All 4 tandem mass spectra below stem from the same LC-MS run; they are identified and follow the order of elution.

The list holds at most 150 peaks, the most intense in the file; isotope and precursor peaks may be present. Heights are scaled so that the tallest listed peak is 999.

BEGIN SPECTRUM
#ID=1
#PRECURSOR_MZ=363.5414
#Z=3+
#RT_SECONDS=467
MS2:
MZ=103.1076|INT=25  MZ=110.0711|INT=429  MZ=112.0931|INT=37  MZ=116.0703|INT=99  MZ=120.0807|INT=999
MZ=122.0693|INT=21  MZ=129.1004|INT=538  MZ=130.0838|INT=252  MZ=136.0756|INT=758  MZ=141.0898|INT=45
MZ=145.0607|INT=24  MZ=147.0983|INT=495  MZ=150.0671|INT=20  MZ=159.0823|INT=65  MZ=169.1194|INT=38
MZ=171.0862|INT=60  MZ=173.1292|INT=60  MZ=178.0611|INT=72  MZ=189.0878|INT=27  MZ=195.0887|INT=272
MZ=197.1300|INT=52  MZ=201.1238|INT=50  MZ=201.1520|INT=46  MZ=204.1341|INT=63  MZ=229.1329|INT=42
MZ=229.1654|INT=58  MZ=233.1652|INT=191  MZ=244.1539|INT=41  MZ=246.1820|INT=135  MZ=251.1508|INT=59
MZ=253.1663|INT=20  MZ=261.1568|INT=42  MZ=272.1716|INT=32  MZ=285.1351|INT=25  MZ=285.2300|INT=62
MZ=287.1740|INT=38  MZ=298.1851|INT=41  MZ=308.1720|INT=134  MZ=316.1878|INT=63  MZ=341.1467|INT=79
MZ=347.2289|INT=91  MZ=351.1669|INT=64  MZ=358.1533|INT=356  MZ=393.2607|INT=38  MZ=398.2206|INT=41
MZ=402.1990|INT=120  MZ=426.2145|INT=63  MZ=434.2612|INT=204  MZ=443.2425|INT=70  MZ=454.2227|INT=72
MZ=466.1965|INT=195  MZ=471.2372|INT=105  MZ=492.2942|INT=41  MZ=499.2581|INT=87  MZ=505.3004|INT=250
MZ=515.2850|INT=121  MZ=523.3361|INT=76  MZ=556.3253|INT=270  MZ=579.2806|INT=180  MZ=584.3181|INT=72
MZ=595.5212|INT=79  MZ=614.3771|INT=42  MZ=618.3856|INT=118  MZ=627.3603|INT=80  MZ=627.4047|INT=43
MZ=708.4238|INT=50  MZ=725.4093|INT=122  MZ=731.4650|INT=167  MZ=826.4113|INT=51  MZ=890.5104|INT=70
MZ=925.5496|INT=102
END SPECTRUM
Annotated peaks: 246.1820 -> y2 +VK, 347.2289 -> y3 +T, 434.2612 -> y4 +S, 505.3004 -> y5 +A, 618.3856 -> y6 +L, 731.4650 -> y7 +L, 925.5496 -> y9 +GH, 358.1533 -> b3 +YGH, 471.2372 -> b4 +L, 584.3181 -> b5 +L, 130.0838 -> y1-NH3, 443.2425 -> a4, 556.3253 -> a5, 308.1720 -> int(GHL), 110.0711 -> imm(H), 136.0756 -> imm(Y)
ID: YGHLLASTVK
Est. probability: 95%
Competing matches: YGHILASTVK - 5%
The I/L forms fit the peaks equally well.
Matched intensity: 39%; Bond coverage: 7 of 9; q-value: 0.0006; Observed mass: 1087.602 Da; Cleavage: one end was not made by the enzyme

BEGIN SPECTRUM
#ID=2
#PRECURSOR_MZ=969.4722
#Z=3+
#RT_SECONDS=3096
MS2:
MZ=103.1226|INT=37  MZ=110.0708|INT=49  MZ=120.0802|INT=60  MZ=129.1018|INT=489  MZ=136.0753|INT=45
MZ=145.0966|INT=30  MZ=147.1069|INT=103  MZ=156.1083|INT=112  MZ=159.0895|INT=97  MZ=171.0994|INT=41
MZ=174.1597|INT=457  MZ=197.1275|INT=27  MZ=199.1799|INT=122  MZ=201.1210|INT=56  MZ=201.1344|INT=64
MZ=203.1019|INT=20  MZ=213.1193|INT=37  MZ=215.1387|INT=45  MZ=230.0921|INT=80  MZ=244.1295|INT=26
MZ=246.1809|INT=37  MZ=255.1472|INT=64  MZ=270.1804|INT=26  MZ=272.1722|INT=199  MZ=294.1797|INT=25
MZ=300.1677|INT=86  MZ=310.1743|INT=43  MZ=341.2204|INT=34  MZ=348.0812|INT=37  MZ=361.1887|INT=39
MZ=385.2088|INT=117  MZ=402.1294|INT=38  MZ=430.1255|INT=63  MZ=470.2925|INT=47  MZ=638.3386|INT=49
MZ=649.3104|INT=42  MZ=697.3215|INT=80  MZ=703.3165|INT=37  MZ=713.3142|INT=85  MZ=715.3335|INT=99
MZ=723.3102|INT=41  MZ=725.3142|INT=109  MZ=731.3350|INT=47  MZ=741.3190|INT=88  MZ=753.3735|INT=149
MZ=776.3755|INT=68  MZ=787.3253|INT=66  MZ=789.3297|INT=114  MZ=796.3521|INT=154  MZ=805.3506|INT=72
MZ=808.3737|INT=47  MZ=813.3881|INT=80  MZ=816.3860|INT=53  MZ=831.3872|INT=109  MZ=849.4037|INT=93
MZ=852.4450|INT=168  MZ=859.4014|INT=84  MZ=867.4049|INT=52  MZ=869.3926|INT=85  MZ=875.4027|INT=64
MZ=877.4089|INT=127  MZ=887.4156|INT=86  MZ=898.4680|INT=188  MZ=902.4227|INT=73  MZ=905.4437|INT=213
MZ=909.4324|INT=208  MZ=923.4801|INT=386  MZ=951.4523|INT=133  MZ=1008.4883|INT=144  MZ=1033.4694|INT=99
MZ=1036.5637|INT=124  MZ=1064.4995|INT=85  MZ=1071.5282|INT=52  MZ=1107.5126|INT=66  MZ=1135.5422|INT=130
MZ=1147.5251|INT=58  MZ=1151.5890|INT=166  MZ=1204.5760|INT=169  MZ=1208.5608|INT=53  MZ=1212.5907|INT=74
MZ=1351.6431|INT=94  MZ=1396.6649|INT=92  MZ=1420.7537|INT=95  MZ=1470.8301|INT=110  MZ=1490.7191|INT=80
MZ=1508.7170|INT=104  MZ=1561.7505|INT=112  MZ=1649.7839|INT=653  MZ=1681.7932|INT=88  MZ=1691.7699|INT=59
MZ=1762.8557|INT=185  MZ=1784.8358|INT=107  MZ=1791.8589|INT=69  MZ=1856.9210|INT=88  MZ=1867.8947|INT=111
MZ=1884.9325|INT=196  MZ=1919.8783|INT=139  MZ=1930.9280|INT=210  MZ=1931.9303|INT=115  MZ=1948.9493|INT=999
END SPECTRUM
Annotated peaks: 310.1743 -> y2 +YK, 725.3142 -> y6, 796.3521 -> y7 +A, 909.4324 -> y8 +I, 1008.4883 -> y9 +V, 1212.5907 -> y11 +GF, 1396.6649 -> y13 +PS, 1508.7170 -> b14, 875.4027 -> b17^2 +PSG, 129.1018 -> y1-H2O, 638.3386 -> b6-H2O, 1490.7191 -> b14-H2O, 145.0966 -> a2, 110.0708 -> imm(H), 120.0802 -> imm(F), 136.0753 -> imm(Y)
ID: TAQLIEALHAESDEPSGFVIANDADYK picked at isotope +2
Est. probability: 85%
Competing matches: something else - 15%
Matched intensity: 16%; Bond coverage: 8 of 26; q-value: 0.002; Observed mass: 2905.395 Da (M+2 peak)

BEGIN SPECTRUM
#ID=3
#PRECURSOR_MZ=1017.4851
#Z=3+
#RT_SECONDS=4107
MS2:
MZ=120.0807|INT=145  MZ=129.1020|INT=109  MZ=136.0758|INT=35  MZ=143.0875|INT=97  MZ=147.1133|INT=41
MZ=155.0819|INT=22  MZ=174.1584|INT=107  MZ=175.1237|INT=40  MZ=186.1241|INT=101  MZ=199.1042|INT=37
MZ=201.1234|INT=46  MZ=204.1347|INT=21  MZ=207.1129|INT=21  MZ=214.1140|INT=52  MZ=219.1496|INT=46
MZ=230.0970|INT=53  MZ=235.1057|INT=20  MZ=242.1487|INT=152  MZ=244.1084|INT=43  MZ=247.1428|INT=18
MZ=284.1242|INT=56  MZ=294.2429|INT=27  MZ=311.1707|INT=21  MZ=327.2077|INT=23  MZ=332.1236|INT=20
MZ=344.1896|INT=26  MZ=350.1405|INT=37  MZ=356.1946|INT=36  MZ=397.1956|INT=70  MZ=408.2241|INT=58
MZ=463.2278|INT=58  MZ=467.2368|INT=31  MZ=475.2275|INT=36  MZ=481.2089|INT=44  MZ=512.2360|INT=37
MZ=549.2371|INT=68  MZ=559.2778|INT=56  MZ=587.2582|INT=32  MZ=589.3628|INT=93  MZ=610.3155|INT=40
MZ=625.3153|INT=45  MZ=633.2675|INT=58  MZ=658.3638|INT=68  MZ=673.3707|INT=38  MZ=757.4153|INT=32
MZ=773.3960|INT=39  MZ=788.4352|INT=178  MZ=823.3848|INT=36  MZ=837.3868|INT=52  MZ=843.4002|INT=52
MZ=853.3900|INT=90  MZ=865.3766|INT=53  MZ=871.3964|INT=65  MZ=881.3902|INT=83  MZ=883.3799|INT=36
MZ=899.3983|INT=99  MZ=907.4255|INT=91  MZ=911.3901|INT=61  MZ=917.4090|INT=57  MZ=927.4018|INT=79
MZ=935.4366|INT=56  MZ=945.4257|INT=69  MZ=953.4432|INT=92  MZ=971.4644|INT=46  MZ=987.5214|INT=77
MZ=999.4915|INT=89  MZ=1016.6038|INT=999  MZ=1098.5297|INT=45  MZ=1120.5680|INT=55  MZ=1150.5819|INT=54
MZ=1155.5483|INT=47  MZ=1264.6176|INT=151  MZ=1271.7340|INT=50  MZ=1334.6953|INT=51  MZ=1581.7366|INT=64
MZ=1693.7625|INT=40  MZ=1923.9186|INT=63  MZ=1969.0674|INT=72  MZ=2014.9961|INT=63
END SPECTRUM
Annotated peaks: 147.1133 -> y1 +K, 204.1347 -> y2 +G, 408.2241 -> y4 +GF, 658.3638 -> y6 +HL, 773.3960 -> y7 +D, 987.5214 -> y9 +LT, 1150.5819 -> y10 +Y, 1923.9186 -> y17, 1155.5483 -> y21^2, 242.1487 -> b3 +AAV, 1581.7366 -> b15, 129.1020 -> y1-H2O, 186.1241 -> y2-H2O, 953.4432 -> y17-H2O^2, 120.0807 -> imm(F), 136.0758 -> imm(Y)
ID: AAVFSDFDGTITLQDSNDYLTDHLGFGK picked at isotope +3
Est. probability: 90%
Matched intensity: 21%; Bond coverage: 11 of 27; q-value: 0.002; Observed mass: 3049.433 Da (M+3 peak)

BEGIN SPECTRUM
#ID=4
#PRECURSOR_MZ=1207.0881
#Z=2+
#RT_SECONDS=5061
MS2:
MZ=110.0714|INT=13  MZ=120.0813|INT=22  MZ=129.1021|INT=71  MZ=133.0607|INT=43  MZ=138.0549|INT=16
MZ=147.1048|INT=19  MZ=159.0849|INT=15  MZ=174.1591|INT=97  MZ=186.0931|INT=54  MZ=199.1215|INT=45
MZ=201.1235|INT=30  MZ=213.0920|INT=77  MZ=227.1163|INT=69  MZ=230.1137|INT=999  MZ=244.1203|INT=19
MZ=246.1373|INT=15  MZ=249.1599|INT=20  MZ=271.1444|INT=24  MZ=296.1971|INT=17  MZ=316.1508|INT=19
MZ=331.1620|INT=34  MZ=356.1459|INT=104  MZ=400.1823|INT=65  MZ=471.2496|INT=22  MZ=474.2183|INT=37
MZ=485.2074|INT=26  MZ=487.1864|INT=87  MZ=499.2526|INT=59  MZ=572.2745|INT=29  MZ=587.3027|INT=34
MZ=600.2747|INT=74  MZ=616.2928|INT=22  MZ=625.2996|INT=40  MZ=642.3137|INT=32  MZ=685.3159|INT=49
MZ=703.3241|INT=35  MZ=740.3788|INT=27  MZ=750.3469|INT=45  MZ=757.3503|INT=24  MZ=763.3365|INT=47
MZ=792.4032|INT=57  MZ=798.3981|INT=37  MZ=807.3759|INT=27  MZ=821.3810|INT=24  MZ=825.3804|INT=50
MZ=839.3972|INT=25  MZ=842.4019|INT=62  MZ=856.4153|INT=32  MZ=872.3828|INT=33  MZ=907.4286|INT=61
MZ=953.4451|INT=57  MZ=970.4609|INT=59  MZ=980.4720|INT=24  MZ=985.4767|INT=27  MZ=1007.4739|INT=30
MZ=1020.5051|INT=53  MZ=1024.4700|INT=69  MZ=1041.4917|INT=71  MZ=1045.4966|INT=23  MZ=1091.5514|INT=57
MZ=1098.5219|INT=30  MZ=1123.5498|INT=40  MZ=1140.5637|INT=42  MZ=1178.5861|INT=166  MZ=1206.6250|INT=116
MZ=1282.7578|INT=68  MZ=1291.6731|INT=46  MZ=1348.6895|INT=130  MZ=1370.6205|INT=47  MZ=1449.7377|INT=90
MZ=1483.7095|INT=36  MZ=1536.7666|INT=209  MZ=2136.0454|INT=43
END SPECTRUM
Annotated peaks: 792.4032 -> y7, 907.4286 -> y8 +D, 1020.5051 -> y9 +I, 1091.5514 -> y10 +A, 1178.5861 -> y11 +S, 1291.6731 -> y12 +I, 1348.6895 -> y13 +G, 1449.7377 -> y14 +T, 1536.7666 -> y15 +S, 2136.0454 -> y20, 763.3365 -> b6, 249.1599 -> a2, 356.1459 -> int(PEE), 487.1864 -> int(PEEM)
ID: IYPEEMISTGISAIDTMNSIAR picked at isotope +1
Est. probability: 99%
Matched intensity: 26%; Bond coverage: 11 of 21; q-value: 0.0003; Observed mass: 2412.162 Da (M+1 peak)

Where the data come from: Peptides were produced with trypsin as the protease.